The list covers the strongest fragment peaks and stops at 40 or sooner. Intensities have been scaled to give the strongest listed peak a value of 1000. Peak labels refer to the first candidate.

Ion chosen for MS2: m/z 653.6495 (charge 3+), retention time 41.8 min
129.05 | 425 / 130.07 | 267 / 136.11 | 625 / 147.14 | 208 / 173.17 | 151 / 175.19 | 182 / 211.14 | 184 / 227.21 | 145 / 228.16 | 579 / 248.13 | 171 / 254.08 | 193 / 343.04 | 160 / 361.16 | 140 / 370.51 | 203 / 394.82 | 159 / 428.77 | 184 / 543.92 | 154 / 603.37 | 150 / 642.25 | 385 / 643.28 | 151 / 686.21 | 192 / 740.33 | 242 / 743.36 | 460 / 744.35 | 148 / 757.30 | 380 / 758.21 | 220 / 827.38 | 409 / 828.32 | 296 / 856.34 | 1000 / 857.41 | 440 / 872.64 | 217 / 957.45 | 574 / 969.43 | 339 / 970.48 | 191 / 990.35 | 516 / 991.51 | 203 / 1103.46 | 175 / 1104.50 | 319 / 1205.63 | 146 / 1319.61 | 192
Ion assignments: 147.14: y1 +K, 740.33: y6, 827.38: y7 +S, 990.35: y8 +Y, 1103.46: y9 +I, 173.17: b3++ +TSR, 686.21: b6 +PED, 757.30: b7 +A, 856.34: b8 +V, 428.77: b8++, 969.43: b9 +I, 129.05: y1-H2O, 136.11: imm Y, 758.21: b7 isotope, 857.41: b8 isotope, 970.48: b9 isotope, 991.51: y8 isotope
ID: TSRPEDAVIYSSTEEFK 99%
Modifications: none
Formula: C85H131N21O32
Theoretical neutral mass: 1957.9269 Da
Error: -0.1 ppm
Share of listed intensity explained: 51%
Measured neutral mass: 1957.927 Da
Residues whose order the peaks leave open: T1-R3, P4-D6, S12-F16

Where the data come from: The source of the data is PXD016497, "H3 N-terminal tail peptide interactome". Organism(s): Xenopus laevis. The sample: material: egg extract; extract: biotinylated H3.3 N-terminal tail peptide pull-down, streptavidin beads. Digestion of the proteins employed trypsin. Acquisition: HCD on Orbitrap Fusion. MS2 resolution: low (0.5 m/z tolerance).